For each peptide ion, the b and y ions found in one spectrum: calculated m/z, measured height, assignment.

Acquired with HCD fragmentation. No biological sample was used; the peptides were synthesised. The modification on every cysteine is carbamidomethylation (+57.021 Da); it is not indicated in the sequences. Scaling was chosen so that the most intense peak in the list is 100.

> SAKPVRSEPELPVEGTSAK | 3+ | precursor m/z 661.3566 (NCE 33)
147.113 8 y1+
159.076 5 b2+
218.150 5 y2+
287.171 2 b3+
305.182 7 y3+
384.224 1 b4+
394.711 34 y8++
406.230 4 y4+
428.238 6 b8++
451.253 3 y9++
463.251 15 y5+
476.764 2 b9++
541.285 22 b10++
564.301 2 y11++
592.294 23 y6+
597.828 15 b11++
639.394 1 b6+
646.354 4 b12++
691.362 13 y7+
695.888 3 b13++
750.389 2 y14++
760.409 2 b14++
788.415 71 y8+
788.920 1 b15++
799.923 2 y15++
839.444 10 b16++
848.449 100 y16++
855.468 10 b8+
901.499 7 y9+
912.497 8 y17++
1030.542 2 y10+
1081.564 24 b10+
1127.594 6 y11+
1194.648 15 b11+
1343.669 1 y13+

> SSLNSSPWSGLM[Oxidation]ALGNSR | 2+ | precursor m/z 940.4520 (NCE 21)
175.119 8 y1+
402.198 9 b4+
433.215 23 y4+
489.230 9 b5+
576.262 14 b6+
652.824 17 y12++
696.340 9 y13++
764.372 7 y7+
853.420 10 y16++
934.477 13 y9+
1021.510 14 y10+
1263.567 8 b12+
1304.642 100 y12+
1391.674 15 y13+

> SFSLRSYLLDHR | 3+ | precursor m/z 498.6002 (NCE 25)
156.593 2 y2++
175.119 2 y1+
214.106 1 y3++
235.108 12 b2+
270.648 5 y4++
296.166 1 b5++
312.178 27 y2+
322.140 1 b3+
327.190 3 y5++
339.682 1 b6++
408.722 1 y6++
421.214 1 b7++
427.205 9 y3+
452.238 1 y7++
477.756 2 b8++
530.288 2 y8++
534.298 1 b9++
540.289 14 y4+
586.830 6 y9++
591.325 1 b5+
591.811 1 b10++
630.346 100 y10++
653.373 5 y5+
660.341 1 b11++
678.357 1 b6+
703.881 6 y11++
816.436 1 y6+
841.420 8 b7+
903.468 1 y7+
954.504 6 b8+
1067.588 1 b9+
1182.615 1 b10+

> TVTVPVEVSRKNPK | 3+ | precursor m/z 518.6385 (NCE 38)
147.113 10 y1+
201.123 29 b2+
244.166 19 y2+
302.171 6 b3+
358.208 3 y3+
365.222 1 y6++
414.756 2 y7++
479.277 7 y8++
486.303 2 y4+
528.812 7 y9++
577.338 100 y10++
626.872 5 y11++
642.405 2 y5+
677.396 5 y12++
729.437 7 y6+
828.505 11 y7+
912.504 1 b9+
957.548 23 y8+
1056.616 10 y9+
1153.669 20 y10+

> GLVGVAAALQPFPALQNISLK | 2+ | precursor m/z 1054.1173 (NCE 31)
147.113 5 y1+
171.113 5 b2+
260.197 3 y2+
270.181 8 b3+
327.203 40 b4+
347.229 17 y3+
426.271 17 b5+
460.313 4 y4+
497.308 19 b6+
568.345 26 b7+
574.356 13 y5+
639.382 46 b8+
702.414 12 y6+
752.466 21 b9+
815.499 9 y7+
880.525 8 b10+
983.588 39 y9+
1130.657 6 y10+
1227.710 100 y11+
1355.768 11 y12+
1468.852 12 y13+
1539.889 8 y14+
1681.964 4 y16+

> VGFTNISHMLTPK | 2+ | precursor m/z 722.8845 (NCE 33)
147.113 25 y1+
157.097 8 b2+
244.166 100 y2+
304.166 13 b3+
345.213 28 y3+
405.213 6 b4+
458.297 6 y4+
519.256 5 b5+
571.305 16 y10++
589.338 9 y5+
632.340 5 b6+
644.840 11 y11++
673.350 18 y12++
726.397 14 y6+
813.429 49 y7+
856.431 9 b8+
926.513 16 y8+
987.472 10 b9+
1040.556 20 y9+
1100.556 11 b10+
1141.603 16 y10+
1201.603 9 b11+
1288.672 2 y11+

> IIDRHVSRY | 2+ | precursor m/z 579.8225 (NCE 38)
182.081 19 y1+
227.175 29 b2+
409.225 100 y6++
425.214 29 y3+
466.738 25 y7++
489.286 71 b8++
524.283 36 y4+
635.362 34 b5+
661.342 60 y5+
821.463 25 b7+

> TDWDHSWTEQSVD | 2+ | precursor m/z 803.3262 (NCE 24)
217.082 20 b2+
233.113 52 y2+
320.145 15 y3+
448.204 10 y4+
579.728 11 b9++
643.757 59 b10++
687.273 100 b11++
742.279 17 b6+
928.358 25 b7+
1029.406 34 b8+
1158.449 45 b9+
1286.507 43 b10+
1373.539 34 b11+